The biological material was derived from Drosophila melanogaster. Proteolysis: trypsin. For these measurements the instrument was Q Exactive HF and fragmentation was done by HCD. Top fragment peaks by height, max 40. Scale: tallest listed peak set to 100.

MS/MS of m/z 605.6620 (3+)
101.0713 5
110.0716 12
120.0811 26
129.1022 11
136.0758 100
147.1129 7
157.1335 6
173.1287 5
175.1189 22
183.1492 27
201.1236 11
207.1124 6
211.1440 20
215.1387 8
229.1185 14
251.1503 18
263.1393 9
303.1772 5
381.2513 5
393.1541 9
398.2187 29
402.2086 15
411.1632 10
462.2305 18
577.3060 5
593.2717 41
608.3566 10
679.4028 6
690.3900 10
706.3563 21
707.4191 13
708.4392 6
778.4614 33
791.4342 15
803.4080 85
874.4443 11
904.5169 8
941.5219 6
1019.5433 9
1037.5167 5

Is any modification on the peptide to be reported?
No, none to report.

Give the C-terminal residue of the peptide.
It is arginine (R).

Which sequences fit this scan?
IHFPLVAYAPLMSAER
Confidence: 0.99
Other possibilities: nothing close

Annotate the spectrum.
136.0758 is imm(Y), 803.4080 is y7, 593.2717 is y5, 778.4614 is b7, 398.2187 is b3, 183.1492 is int(PL-CO), 120.0811 is imm(F), 175.1189 is y1, 706.3563 is y6, 211.1440 is int(PL), 462.2305 is y4, 251.1503 is b2, 402.2086 is y7++, 707.4191 is b6, 110.0716 is imm(H), 874.4443 is y8, 608.3566 is b5, 941.5219 is b8, 1037.5167 is y9, 381.2513 is int(PLVA)